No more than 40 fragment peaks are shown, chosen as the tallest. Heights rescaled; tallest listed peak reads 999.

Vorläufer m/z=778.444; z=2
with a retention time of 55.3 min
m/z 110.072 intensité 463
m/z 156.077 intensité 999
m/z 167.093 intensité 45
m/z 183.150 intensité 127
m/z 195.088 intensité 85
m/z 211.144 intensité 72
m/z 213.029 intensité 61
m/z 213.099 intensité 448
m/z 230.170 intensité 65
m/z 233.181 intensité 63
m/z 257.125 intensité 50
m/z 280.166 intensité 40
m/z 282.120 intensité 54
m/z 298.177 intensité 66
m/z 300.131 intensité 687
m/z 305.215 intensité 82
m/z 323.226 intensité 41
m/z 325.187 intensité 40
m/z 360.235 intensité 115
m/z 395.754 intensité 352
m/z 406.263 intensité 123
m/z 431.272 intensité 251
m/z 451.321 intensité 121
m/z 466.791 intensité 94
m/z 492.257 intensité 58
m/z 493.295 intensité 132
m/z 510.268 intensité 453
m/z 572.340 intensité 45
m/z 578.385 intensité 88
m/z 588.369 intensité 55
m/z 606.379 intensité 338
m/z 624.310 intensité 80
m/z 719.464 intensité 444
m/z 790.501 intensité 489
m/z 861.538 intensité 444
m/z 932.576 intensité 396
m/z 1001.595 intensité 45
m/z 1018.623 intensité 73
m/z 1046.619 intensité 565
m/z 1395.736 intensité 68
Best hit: [TMTpro]-TSILAAANPISGH, 0.99
PTMs: a TMTpro tag on the N-terminus | Chemical formula: C62[13C]7H115N17[15N]2O21 | Bond coverage: 11 of 12 | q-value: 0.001 | From protein: DNA replication licensing factor MCM6 (MCM6, Q14566) | Location: 497-509 | Species: Homo sapiens | Cleavage: one end was not made by the enzyme
Interpreted peaks: 110.072 H immonium, 156.077 y_1, 183.150 internal-PI-CO, 195.088 y_2-H2O, 211.144 internal-PI, 213.099 y_2, 257.125 internal-AAN, 280.166 internal-PIS-H2O, 282.120 y_3-H2O, 298.177 internal-PIS, 300.131 y_3, 305.215 tag ion, 325.187 internal-NPI, 406.263 b_1, 492.257 y_5-H2O, 493.295 b_2, 510.268 y_5, 578.385 a_3, 588.369 b_3-H2O, 606.379 b_3, 624.310 y_6, 719.464 b_4, 790.501 b_5, 861.538 b_6, 932.576 b_7, 1018.623 a_8, 1046.619 b_8

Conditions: Taxonomy: Homo sapiens. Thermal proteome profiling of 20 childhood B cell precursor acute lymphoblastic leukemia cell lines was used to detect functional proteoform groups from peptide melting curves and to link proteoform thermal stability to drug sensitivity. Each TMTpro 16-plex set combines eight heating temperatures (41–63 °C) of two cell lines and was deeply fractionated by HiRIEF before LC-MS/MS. Sample details: material: cells; health: childhood B cell precursor acute lymphoblastic leukemia; extract: soluble protein after heat treatment; fraction: 55. Digestion protease: trypsin. The spectra come from Q Exactive HF, and fragmentation was by HCD.